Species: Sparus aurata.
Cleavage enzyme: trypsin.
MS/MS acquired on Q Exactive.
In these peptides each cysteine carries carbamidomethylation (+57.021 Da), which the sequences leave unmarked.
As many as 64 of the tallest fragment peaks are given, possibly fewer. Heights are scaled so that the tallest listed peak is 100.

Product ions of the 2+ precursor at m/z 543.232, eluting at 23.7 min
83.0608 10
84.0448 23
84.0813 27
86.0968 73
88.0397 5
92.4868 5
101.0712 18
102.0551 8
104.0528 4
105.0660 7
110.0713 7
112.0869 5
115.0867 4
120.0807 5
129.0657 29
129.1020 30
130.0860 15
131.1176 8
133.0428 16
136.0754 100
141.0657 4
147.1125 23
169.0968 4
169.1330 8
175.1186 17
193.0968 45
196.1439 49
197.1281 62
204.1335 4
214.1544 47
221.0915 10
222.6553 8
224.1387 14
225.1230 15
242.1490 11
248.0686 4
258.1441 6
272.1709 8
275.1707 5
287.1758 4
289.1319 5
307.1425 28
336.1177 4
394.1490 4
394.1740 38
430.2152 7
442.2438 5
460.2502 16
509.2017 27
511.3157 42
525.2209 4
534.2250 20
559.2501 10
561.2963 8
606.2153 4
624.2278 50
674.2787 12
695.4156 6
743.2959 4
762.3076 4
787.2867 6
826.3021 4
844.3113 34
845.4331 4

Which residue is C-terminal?
Lysine, i.e. K.

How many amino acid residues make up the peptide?
The peptide has 9 residues.

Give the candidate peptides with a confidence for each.
QIGYDDSCK
Est. probability: 99%

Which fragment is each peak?
136.0754 [Imm-Y] | 86.0968 [Imm-L/I] | 624.2278 [y5] | 214.1544 [a2] | 193.0968 [internal-GY-28] | 394.1740 [y3] | 844.3113 [y7] | 129.1020 [y1-18] | 307.1425 [y2] | 84.0813 [Imm-K-17] | 509.2017 [y4] | 84.0448 [Imm-Q-17] | 147.1125 [y1] | 534.2250 [prec-18^2] | 101.0712 [a1] | 133.0428 [Imm-C(cam)] | 225.1230 [b2-17] | 130.0860 [y1-17] | 224.1387 [b2-18] | 674.2787 [b6-18] | 242.1490 [b2] | 221.0915 [internal-GY] | 559.2501 [b5-18] | 787.2867 [y6] | 289.1319 [y2-18] | 88.0397 [Imm-D] | 336.1177 [internal-GYD] | 606.2153 [y5-18] | 394.1490 [y6^2] | 826.3021 [y7-18] | 248.0686 [internal-SC]

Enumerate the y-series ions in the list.
y1, y2, y3, y4, y5, y6 and y7.

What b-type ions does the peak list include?
b2.

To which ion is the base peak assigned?
m/z 136.0754 is assigned as Imm-Y, that is, the immonium ion of tyrosine.